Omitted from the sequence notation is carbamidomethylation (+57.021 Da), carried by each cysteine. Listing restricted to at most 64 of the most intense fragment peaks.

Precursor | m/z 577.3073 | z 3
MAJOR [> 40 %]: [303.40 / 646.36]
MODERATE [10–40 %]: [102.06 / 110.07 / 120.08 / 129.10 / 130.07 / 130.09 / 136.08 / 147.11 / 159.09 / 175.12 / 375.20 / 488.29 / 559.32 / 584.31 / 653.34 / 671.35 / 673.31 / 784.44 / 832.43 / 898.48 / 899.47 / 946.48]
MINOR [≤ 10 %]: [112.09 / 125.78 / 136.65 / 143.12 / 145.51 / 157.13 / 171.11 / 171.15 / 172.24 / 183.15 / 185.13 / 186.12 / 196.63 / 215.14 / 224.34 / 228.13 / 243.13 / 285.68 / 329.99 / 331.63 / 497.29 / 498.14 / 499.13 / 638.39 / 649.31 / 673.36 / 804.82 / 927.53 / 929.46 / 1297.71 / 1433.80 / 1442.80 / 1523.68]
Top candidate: [+27.9949]-RIAQSSINWSALAER
Posterior probability: 80%
Could also be: none
Precursor neutral mass: 1728.900 Da
Fragment ions:
ion	m/z
E immonium	102.06
R-NH3 immonium	112.09
W immonium	159.09
y1+	175.12
y3+	375.20
y4+	488.29
b4+	497.29
y5+	559.32
b5+	584.31
y6+	646.36
b6-H2O+	653.34
b6+	671.35
b7+	784.44
y7+	832.43
b8+	898.48
y8+	946.48

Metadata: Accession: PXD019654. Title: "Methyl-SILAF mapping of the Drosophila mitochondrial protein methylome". The sample was taken from Drosophila melanogaster. The sample was digested using trypsin. MS2 fragmentation method: HCD.